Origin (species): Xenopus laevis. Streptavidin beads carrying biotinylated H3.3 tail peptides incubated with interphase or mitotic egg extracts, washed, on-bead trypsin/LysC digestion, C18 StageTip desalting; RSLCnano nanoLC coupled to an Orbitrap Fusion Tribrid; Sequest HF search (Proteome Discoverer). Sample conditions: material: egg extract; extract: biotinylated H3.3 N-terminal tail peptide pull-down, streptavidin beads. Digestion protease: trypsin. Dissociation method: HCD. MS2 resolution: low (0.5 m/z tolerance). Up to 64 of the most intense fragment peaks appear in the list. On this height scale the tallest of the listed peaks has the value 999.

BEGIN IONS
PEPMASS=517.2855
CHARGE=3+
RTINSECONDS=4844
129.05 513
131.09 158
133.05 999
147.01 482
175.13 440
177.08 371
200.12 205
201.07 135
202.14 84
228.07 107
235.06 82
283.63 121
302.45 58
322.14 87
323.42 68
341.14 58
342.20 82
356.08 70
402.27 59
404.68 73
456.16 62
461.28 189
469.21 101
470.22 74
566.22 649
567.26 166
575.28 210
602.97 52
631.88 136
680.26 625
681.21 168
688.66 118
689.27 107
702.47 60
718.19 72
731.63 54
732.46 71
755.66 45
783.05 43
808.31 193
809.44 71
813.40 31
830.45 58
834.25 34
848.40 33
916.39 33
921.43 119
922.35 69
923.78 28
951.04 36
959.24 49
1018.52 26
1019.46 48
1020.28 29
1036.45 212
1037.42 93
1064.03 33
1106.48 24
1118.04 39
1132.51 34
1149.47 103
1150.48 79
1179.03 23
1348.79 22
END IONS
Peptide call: CALQHKHSMLLLR - 80% or something else - 20%
Observed mass: 1548.835 Da
Fragment assignments:
- b10-H2O++, 566.22
- a2+, 147.01
- y1+, 175.13
- b9+, 1036.45
- b10++, 575.28
- y10++ or b11++, 631.88
- y11++ or b12++, 688.66
- b6+++, 228.07
- b10+, 1149.47
- b9+ M+1, 1037.42
- b10+ M+1, 1150.48
- y6+, 732.46
- y5++, 323.42
- b6++, 341.14
- b9-NH3+, 1019.46
- b10-NH3+, 1132.51
- b9-NH3+ M+1, 1020.28
- b9-H2O+, 1018.52